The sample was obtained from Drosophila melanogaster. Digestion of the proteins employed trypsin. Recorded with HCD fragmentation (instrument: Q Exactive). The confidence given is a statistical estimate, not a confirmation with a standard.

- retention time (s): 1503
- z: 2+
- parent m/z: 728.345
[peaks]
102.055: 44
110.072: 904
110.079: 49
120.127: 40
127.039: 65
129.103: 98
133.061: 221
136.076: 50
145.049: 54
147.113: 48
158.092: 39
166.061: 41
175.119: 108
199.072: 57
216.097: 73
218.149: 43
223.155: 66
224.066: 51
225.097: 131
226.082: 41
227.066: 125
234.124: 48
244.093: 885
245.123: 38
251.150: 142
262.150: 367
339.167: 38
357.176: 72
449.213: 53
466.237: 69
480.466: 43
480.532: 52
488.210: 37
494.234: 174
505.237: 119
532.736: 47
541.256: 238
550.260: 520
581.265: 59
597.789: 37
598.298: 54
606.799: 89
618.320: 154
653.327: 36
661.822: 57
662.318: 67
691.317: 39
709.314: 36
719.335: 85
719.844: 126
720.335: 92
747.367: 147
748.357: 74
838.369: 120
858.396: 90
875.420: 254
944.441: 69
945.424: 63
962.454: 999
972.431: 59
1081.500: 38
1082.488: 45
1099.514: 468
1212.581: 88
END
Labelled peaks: 175.119 -> y1, 262.150 -> y2, 505.237 -> y4, 618.320 -> y5, 747.367 -> y6, 875.420 -> y7, 962.454 -> y8, 1099.514 -> y9, 550.260 -> y9^2, 606.799 -> y10^2, 244.093 -> b2, 357.176 -> b3, 494.234 -> b4, 581.265 -> b5, 838.369 -> b7, 158.092 -> y1-NH3, 245.123 -> y2-NH3, 488.210 -> y4-NH3, 858.396 -> y7-NH3, 944.441 -> y8-H2O, 945.424 -> y8-NH3, 1081.500 -> y9-H2O, 1082.488 -> y9-NH3, 541.256 -> y9-H2O^2, 661.822 -> y11-H2O^2, 662.318 -> y11-NH3^2, 226.082 -> b2-H2O, 227.066 -> b2-NH3, 339.167 -> b3-H2O, 691.317 -> b6-H2O, 216.097 -> a2, 466.237 -> a4, 719.335 -> precursor-H2O^2, 223.155 -> IH-CO internal, 225.097 -> HS internal, 251.150 -> IH internal, 102.055 -> imm E, 110.072 -> imm H
Proposed sequence: DQIHSQEINESR
Estimated confidence: 0.99
Alternative assignments: -
PTMs: none
Molecular formula: C58H94N20O24
Calculated monoisotopic mass: 1454.6750 Da
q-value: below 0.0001
Protein match: Lamin Dm0 (Lam, P08928)
Protein positions: 231-242